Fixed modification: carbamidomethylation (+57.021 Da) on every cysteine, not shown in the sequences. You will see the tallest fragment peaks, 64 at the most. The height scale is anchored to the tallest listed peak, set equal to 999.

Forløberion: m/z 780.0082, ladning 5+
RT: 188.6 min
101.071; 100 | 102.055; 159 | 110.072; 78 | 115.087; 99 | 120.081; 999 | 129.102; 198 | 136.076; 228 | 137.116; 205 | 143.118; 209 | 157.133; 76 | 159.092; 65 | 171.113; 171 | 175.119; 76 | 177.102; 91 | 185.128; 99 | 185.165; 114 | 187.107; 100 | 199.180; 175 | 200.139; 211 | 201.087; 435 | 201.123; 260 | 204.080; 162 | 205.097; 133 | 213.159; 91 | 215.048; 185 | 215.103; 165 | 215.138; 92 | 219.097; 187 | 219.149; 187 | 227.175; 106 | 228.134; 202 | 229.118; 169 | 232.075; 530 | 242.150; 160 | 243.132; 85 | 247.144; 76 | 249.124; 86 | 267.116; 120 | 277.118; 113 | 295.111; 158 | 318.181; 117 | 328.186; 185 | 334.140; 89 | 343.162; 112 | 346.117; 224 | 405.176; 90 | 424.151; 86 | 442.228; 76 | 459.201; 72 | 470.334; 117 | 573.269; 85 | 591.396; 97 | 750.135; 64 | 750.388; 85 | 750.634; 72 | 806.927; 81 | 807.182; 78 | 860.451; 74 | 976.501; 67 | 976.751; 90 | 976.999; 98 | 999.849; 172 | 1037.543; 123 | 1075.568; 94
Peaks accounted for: {"175.119": "y1 +R", "999.849": "y27^3", "1037.543": "y28^3 +L", "232.075": "b2 +AC", "346.117": "b3 +N", "459.201": "b4 +L", "204.080": "a2", "318.181": "int LGF", "328.186": "int LDV", "334.140": "int GFE", "343.162": "int NLD", "442.228": "int NLDV", "101.071": "Imm-Q", "102.055": "Imm-E", "120.081": "Imm-F"}
What it could be:
1. ACNLDVILGFDGSRDQNVFVAQKGFESKVDAILNR, 60%
Precursor neutral mass: 3895.005 Da

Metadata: Taxonomy: Homo sapiens. Sample details: material: prostate tissue (FFPE radical prostatectomy); extract: whole cell protein extract, SAX fractionated; method: Super-SILAC spike-in reference, Q Exactive. Digestion of the proteins employed trypsin. Ions fragmented via HCD.